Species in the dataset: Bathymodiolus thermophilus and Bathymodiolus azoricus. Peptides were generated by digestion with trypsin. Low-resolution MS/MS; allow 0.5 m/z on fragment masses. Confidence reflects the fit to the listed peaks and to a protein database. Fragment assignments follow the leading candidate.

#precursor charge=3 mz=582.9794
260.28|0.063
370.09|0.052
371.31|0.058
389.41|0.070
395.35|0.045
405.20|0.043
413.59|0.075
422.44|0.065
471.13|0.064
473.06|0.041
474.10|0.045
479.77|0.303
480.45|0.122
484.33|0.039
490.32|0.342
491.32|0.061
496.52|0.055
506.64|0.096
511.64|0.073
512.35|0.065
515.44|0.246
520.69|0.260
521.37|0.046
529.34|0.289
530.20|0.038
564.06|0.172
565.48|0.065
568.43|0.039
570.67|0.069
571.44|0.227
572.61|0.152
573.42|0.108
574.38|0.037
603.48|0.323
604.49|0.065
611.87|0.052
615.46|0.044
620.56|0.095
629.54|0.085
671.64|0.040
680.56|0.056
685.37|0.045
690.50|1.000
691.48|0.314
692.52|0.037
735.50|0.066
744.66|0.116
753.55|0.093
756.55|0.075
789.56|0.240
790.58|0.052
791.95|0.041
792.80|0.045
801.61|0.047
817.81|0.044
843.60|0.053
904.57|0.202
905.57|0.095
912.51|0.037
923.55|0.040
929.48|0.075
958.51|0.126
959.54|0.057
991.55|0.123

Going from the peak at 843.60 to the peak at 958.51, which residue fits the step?
Observed difference: 114.91. Matching residue: aspartate (D). Residue mass: 115.03.

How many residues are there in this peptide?
16 residues.

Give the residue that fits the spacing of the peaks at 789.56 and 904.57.
A difference of 115.01 is observed; it matches aspartate (D), residue mass 115.03.

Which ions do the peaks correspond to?
* 260.28 = y2
* 371.31 = y3-H2O
* 389.41 = y3
* 395.35 = y7 2+
* 422.44 = b8 2+
* 479.77 = b9 2+
* 484.33 = b4
* 490.32 = y4
* 491.32 = y4 13C
* 496.52 = y9 2+
* 529.34 = b10 2+
* 564.06 = b11-H2O 2+
* 571.44 = b5
* 603.48 = y5
* 604.49 = y5 13C
* 620.56 = b12-H2O 2+
* 629.54 = b12 2+
* 685.37 = b6
* 690.50 = y6
* 691.48 = y6 13C
* 744.66 = b14 2+ or y14-H2O 2+
* 753.55 = y14 2+
* 756.55 = b7
* 789.56 = y7
* 790.58 = y7 13C
* 843.60 = b8
* 904.57 = y8
* 905.57 = y8 13C
* 958.51 = b9
* 959.54 = b9 13C
* 991.55 = y9

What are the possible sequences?
IKNQSNASDVSITEIK, confident

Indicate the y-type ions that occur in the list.
y2, y3, y4, y5, y6, y7, y8, y9 and y14.